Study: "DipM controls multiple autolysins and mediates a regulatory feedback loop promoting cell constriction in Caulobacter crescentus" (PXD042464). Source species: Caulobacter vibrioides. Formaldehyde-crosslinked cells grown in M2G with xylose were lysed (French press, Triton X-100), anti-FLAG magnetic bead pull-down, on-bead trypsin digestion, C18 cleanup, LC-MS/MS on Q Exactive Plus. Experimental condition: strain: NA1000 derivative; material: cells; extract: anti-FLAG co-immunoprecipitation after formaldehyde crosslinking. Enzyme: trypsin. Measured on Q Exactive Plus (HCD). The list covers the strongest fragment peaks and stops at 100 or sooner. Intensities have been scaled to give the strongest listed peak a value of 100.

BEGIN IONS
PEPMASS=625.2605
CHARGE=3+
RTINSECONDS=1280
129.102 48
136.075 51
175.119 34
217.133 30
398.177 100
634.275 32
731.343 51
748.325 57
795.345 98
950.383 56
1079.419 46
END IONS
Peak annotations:
- y1 +R, 175.119
- y6, 795.345
- y6++, 398.177
- b8, 950.383
- b9 +E, 1079.419
- y6-CH4SO, 731.343
- imm. Y, 136.075
Putative peptide: SDYRPSEDEPFM[Oxidation]NDR (0.60) / something unlisted (0.40)
Neutral mass: 1872.760 Da